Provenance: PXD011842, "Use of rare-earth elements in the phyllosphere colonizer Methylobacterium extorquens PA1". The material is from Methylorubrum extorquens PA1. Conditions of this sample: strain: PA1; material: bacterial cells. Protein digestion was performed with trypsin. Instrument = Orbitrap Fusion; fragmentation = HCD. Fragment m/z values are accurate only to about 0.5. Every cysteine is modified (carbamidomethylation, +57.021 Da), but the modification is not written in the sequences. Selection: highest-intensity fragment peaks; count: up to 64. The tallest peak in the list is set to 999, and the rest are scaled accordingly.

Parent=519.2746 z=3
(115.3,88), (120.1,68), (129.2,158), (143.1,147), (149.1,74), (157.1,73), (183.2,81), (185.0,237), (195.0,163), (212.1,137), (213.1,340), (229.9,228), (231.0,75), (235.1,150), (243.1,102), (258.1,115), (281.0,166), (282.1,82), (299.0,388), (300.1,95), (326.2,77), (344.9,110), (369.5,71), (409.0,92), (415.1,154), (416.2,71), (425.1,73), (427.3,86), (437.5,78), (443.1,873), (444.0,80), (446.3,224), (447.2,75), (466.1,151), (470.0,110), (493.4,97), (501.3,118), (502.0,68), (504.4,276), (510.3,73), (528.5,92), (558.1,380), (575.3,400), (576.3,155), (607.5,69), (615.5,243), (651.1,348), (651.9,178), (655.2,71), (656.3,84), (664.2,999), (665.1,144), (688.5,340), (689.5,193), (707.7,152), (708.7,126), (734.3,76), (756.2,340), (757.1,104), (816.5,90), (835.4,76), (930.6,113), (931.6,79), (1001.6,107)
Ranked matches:
* DNPDIANKIEASIR (99%)
PTMs: none; Chemical formula: C65H110N20O24; Error: +1.1 ppm; Backbone bonds with an ion: 9 of 13; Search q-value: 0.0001; Observed mass: 1554.802 Da; Order not shown by the fragments: D1-N2, A11-R14
Peak assignments: y1-H2O = 157.1, b2-H2O = 212.1, b2-NH3 = 213.1, b2 = 229.9, a3 = 299.0, y6++ = 344.9, y7++ = 409.0, b4-NH3 = 425.1, y12+++ = 443.1, y4 = 446.3, y4 13C = 447.2, y8++ = 466.1, y9++ = 501.3, y10++ = 558.1, y5 = 575.3, y5 13C = 576.3, y11++ = 615.5, y12++ = 664.2, y6 = 688.5, y6 13C = 689.5, y7 = 816.5, y8 = 930.6, y8 13C = 931.6, y9 = 1001.6